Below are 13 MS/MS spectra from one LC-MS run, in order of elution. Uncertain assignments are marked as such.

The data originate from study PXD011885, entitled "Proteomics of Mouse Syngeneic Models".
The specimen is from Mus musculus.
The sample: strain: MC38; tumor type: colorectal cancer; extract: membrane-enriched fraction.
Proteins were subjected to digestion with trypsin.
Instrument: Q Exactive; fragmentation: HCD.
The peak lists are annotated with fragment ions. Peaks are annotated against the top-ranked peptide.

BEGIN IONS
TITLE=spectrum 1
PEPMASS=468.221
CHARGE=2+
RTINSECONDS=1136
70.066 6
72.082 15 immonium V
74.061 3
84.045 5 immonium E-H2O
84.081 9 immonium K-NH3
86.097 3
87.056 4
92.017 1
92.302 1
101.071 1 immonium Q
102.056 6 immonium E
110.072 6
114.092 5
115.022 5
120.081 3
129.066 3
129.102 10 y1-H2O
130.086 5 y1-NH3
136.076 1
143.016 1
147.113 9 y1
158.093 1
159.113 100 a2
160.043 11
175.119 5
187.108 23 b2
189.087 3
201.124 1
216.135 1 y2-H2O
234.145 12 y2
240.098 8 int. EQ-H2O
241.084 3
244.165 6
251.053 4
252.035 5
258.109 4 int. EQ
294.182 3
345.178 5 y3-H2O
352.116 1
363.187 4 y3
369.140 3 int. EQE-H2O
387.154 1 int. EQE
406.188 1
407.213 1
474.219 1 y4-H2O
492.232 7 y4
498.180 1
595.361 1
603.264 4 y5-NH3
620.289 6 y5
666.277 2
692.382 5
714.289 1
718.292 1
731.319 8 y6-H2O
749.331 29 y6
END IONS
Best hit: SVEQEESK
Chance of being right: 99%
Alternative assignments: none found
Elemental formula: C37H62N10O18 | Neutral mass: 934.427 Da | Residues whose order the peaks leave open: S1-V2

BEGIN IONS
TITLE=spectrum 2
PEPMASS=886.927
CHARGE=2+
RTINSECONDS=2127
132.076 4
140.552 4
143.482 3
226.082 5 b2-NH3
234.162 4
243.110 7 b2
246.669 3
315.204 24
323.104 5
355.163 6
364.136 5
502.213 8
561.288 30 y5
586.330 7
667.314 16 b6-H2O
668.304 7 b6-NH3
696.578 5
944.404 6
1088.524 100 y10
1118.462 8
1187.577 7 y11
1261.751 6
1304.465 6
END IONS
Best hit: NQQNTVPSQSQPTTDK
Chance of being right: 90%
Alternative assignments: none found
Elemental formula: C71H117N23O30 | Neutral mass: 1771.839 Da | Residues whose order the peaks leave open: N1-Q2, Q3-T5, P7-Q11, P12-K16

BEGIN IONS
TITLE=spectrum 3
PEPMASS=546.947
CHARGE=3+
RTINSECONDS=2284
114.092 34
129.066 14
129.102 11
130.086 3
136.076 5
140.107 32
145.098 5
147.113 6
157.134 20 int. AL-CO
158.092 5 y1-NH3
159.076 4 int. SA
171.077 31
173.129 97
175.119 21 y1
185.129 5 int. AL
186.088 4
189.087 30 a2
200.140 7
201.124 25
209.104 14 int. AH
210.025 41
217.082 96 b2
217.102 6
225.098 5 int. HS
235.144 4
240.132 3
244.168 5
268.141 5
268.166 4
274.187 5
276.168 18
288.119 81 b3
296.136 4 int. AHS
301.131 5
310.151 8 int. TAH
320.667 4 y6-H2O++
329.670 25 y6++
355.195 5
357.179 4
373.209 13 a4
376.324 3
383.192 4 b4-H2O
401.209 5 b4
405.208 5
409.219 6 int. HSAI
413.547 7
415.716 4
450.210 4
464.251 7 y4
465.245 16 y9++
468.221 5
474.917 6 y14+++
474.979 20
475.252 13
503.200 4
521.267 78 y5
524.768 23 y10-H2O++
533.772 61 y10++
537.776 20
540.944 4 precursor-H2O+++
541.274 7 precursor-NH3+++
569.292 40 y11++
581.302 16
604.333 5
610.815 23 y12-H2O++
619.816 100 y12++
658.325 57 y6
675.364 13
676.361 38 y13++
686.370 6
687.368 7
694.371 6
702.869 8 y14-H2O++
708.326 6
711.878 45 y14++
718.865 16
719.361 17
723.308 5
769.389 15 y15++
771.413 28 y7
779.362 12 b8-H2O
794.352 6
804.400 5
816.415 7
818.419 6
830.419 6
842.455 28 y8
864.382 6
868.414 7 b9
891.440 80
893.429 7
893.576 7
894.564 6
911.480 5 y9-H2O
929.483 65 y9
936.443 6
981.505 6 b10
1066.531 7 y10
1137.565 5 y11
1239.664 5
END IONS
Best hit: TDALTAHSAIHGTTSR
Chance of being right: 99%
Alternative assignments: none found
Elemental formula: C67H111N23O25 | Neutral mass: 1637.819 Da | Residues whose order the peaks leave open: T13-S15

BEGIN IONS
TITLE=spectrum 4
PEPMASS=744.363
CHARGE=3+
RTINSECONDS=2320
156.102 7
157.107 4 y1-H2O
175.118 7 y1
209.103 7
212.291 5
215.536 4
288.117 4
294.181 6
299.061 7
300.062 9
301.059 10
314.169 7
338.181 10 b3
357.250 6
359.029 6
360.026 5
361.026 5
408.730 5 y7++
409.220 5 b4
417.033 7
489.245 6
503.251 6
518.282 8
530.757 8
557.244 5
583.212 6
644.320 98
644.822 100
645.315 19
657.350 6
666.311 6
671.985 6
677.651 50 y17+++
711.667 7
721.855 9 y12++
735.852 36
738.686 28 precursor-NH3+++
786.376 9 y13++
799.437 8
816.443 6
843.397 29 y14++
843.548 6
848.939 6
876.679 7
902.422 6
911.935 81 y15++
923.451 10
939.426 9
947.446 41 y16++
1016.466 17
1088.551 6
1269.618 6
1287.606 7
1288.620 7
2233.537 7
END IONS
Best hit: VTHAHNEGFYVC(cam)PGPHRPR
Chance of being right: 90%
Alternative assignments: none found
Elemental formula: C98H143N33O26S | Neutral mass: 2230.067 Da | Residues whose order the peaks leave open: V1-T2, G8-C12, P13-P18

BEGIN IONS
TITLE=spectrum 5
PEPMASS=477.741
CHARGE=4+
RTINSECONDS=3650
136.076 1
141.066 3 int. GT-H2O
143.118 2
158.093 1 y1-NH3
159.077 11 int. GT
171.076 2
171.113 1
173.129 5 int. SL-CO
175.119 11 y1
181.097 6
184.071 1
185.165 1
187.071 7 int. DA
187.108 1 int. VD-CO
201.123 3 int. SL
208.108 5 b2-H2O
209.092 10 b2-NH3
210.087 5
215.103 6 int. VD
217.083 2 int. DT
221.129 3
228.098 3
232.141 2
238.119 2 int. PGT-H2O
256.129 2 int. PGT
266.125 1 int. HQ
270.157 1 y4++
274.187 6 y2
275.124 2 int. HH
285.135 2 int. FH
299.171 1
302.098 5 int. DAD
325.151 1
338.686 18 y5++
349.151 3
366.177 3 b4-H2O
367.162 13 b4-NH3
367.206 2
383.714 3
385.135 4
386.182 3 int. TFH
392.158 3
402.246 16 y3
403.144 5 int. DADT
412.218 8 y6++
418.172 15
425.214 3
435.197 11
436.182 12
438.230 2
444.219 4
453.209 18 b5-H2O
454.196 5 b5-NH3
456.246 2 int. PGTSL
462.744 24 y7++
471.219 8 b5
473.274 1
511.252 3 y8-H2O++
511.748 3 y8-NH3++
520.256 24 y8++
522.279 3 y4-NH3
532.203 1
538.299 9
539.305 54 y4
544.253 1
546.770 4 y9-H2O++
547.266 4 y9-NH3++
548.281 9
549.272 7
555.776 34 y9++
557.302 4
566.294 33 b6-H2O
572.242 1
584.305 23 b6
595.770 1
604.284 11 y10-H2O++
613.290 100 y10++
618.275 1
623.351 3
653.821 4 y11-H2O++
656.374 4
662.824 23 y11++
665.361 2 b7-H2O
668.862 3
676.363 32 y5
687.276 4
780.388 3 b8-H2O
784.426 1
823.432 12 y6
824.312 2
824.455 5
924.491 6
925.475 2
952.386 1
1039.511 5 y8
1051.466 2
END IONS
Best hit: QPGTSLVDADTFHHQVR
Chance of being right: 99%
Alternative assignments: none found
Elemental formula: C82H126N26O27 | Neutral mass: 1906.935 Da | Residues whose order the peaks leave open: Q1-S5

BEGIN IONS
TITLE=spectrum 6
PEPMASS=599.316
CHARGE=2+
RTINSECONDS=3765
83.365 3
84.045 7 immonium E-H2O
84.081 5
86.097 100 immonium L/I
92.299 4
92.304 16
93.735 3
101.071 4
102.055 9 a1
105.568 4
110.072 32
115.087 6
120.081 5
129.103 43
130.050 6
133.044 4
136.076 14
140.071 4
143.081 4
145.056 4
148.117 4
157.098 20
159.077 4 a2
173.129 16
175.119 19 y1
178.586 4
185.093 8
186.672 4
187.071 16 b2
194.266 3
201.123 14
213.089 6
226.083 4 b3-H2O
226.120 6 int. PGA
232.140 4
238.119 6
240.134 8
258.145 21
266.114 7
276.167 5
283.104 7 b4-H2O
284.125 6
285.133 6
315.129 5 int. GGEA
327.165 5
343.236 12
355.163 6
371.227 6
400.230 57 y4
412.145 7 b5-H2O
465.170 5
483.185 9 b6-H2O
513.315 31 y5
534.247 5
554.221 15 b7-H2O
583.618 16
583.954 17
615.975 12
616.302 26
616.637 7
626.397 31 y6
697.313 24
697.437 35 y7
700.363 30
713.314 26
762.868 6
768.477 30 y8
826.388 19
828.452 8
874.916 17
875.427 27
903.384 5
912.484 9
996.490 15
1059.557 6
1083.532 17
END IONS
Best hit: EGGGEAALLPGAR
Chance of being right: 99%
Alternative assignments: none found
Elemental formula: C50H84N16O18 | Neutral mass: 1196.617 Da | Residues whose order the peaks leave open: E1-G2, G3-E5, P10-A12

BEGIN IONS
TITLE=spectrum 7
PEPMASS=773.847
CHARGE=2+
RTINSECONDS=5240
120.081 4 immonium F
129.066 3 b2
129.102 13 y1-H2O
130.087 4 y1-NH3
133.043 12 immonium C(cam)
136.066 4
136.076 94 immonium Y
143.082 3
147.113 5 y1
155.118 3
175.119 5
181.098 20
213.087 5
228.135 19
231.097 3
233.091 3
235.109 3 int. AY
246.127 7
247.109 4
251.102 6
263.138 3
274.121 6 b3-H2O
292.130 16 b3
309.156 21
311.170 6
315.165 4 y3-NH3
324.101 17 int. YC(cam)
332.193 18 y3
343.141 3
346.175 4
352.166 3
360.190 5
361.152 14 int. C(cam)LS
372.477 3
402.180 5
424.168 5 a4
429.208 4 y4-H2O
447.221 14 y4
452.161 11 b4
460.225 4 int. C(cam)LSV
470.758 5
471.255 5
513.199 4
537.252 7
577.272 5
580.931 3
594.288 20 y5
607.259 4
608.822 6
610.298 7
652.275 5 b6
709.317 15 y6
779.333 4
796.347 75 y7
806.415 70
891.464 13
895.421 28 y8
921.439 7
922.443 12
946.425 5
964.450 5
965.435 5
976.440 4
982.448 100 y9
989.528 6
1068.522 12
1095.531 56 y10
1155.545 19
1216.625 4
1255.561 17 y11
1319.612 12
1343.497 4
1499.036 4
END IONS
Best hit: GAYC(cam)LSVSDFDNAK
Chance of being right: 99%
Alternative assignments: none found
Elemental formula: C66H99N17O24S | Neutral mass: 1545.679 Da | Residues whose order the peaks leave open: G1-A2, N12-A13

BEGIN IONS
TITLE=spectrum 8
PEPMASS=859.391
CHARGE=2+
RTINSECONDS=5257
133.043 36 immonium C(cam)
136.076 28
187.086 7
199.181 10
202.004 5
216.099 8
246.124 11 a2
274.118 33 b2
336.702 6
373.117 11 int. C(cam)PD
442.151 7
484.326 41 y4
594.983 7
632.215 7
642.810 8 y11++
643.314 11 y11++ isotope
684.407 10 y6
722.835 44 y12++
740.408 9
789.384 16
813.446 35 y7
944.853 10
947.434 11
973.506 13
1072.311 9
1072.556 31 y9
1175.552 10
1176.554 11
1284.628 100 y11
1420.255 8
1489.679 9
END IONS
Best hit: SWC(cam)PDC(cam)VEAEPVIR
Chance of being right: 90%
Alternative assignments: none found
Elemental formula: C73H112N20O24S2 | Neutral mass: 1716.767 Da | Residues whose order the peaks leave open: S1-W2, P4-D5, C6-V7, A9-E10, P11-R14

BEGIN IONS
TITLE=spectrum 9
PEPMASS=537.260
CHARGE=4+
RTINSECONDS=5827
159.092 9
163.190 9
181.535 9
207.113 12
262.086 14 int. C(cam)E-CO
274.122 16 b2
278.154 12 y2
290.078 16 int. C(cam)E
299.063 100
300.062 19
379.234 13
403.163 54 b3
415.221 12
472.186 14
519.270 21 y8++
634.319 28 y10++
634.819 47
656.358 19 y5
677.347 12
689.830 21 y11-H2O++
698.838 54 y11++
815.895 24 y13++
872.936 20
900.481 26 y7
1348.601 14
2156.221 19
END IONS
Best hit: IC(cam)ELSFETEHMLLQHMK
Chance of being right: 99%
Alternative assignments: none found
Elemental formula: C93H148N24O28S3 | Neutral mass: 2145.011 Da | Residues whose order the peaks leave open: I1-C2, S5-F6, T8-E9, M11-L12, L13-H15, M16-K17

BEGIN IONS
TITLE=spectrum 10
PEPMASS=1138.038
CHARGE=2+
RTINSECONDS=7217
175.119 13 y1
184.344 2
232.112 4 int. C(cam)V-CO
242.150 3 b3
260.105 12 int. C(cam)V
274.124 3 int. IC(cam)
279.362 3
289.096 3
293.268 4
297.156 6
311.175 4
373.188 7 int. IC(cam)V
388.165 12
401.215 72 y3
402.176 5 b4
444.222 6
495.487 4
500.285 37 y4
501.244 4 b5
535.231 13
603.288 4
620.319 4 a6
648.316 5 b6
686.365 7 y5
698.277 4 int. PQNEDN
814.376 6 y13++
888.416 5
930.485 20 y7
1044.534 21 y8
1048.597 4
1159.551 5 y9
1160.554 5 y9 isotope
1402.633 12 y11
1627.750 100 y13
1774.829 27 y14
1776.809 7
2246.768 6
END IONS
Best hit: GAIC(cam)VFPQNEDNPFWVPER
Chance of being right: 99%
Alternative assignments: none found
Elemental formula: C103H147N27O30S | Neutral mass: 2274.061 Da | Residues whose order the peaks leave open: G1-I3, P7-Q8, N9-E10, P13-F14, P17-E18

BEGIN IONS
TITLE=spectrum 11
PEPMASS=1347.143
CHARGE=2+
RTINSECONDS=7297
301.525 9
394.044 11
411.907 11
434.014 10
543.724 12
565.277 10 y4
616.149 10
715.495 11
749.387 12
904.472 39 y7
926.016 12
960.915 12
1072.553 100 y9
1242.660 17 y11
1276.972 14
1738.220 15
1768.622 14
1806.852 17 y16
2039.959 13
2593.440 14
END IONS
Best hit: LQEGGAVTMTC(cam)SSEGLPAPEIFWGR
Chance of being right: 60%
Alternative assignments: none found
Neutral mass: 2692.271 Da

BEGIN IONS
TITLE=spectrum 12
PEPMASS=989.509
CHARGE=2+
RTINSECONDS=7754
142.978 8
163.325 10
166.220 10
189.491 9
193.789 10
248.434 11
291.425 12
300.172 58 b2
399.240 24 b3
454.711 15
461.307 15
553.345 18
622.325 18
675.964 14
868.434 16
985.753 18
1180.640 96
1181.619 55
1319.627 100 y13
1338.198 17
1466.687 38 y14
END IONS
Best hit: LWVIFPGEEGLDYGGVAR
Chance of being right: 90%
Alternative assignments: none found
Elemental formula: C93H136N22O26 | Neutral mass: 1977.003 Da | Residues whose order the peaks leave open: L1-W2, P6-R18

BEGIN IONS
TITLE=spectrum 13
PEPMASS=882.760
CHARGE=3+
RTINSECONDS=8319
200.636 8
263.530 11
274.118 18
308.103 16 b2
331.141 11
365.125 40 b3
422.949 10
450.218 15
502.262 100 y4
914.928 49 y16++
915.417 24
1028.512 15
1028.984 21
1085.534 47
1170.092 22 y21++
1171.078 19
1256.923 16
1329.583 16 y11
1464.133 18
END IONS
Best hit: FC(cam)GIINISVEALHDVMTEDPETR
Chance of being right: 60%
Alternative assignments: none found
Neutral mass: 2645.258 Da